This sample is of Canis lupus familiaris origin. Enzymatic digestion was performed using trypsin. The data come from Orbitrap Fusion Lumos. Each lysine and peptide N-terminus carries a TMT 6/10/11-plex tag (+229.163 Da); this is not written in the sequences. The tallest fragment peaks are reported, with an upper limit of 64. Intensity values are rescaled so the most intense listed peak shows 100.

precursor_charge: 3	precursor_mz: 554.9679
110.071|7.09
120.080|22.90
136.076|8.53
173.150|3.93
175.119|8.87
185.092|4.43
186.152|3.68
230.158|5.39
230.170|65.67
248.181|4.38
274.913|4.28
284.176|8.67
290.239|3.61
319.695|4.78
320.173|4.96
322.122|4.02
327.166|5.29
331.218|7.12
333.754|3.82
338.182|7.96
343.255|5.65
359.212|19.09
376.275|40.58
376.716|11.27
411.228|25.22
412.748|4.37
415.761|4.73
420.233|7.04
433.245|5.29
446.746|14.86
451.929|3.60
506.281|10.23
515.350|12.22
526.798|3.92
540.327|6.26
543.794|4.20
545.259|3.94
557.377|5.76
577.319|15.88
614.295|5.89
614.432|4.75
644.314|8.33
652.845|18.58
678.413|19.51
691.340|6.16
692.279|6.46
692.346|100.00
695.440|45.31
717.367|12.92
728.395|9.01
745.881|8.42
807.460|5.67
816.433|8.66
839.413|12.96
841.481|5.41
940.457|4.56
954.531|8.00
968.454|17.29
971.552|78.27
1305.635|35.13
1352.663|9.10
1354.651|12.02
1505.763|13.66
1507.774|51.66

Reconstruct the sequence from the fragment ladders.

With a charge of 3+, the precursor at m/z 554.9679 amounts to 1661.882 Da as a neutral molecule.

Here is the y series, read from the C-terminus and starting from water plus a proton (19.018):
y1 376.275: +357.257 = K(+229.16)
y3 695.440: +319.165 = a gap that could be R + Y
y5 971.552: +276.112 = a gap that could be E + F
From the final y ion to the full peptide (MH+): 691.34 = a gap, left open

The b series is read from the N-terminus and starts from a proton (1.007):
b1 359.212: +358.205 = E with the terminal +229.16
b2 506.281: +147.069 = F
b3 577.319: +71.038 = A
b4 692.346: +115.027 = D
b5 839.413: +147.067 = F
b6 968.454: +129.041 = E
Final b -> MH+ less water: 676.42 = a gap, left open

From these steps alone: EFADFE[319.165]K.

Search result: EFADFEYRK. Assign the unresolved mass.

Gap 319.165 -> YR (319.164)
Whole peptide: calculated 1661.882 Da, measured 1661.882.

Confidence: 99%
Annotation: 376.275 is y1 +K, 695.440 is y3 +YR, 412.748 is y4++ +E, 971.552 is y5 +F, 543.794 is y6++ +D, 652.845 is y8++ +FA, 359.212 is b1 +E, 506.281 is b2 +F, 577.319 is b3 +A, 692.346 is b4 +D, 839.413 is b5 +F, 968.454 is b6 +E, 644.314 is b8++ +YR, 515.350 is y2-NH3, 678.413 is y3-NH3, 807.460 is y4-NH3, 954.531 is y5-NH3, 331.218 is a1, 940.457 is a6, 320.173 is internal-YR, 120.080 is imm. F, 136.076 is imm. Y, 230.170 is tag ion